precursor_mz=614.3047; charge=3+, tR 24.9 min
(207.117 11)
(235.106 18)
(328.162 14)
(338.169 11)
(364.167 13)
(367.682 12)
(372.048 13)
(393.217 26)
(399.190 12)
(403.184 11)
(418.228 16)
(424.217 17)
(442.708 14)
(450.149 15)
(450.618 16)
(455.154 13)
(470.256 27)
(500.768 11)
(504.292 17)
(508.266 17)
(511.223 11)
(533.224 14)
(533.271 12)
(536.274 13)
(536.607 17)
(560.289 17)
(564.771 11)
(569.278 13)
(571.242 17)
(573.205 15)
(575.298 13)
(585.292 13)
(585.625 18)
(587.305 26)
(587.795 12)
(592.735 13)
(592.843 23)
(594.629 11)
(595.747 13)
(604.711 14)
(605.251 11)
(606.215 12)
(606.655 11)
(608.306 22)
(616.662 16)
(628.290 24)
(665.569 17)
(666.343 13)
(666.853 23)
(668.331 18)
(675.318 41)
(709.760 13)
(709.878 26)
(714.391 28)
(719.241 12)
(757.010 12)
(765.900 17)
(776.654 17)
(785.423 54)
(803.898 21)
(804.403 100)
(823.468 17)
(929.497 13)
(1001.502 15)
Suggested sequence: SFFERYPEAGAGQ[Deamidated]KPR, weak, 55% or something unlisted, weak, 45%
Measured neutral mass: 1839.892 Da
Identified fragments:
* 785.423 = y8
* 714.391 = y7
* 393.217 = y8²⁺
* 628.290 = b11²⁺
* 608.306 = p-H2O³⁺
* 803.898 = y14²⁺
* 585.625 = y15³⁺ M+1
* 235.106 = b2
* 364.167 = b3-H2O
* 585.292 = y15³⁺
* 587.795 = y11²⁺
* 511.223 = b4

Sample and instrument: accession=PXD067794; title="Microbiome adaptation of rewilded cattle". The sample under study is from Bos taurus. Sample details: material: feces; setting: rewilded free-ranging herd, forest and coastal foraging; extract: microbial cell protein, in-gel tryptic digest. Enzyme used for proteolysis: trypsin. Note that the instrument was timsTOF Pro.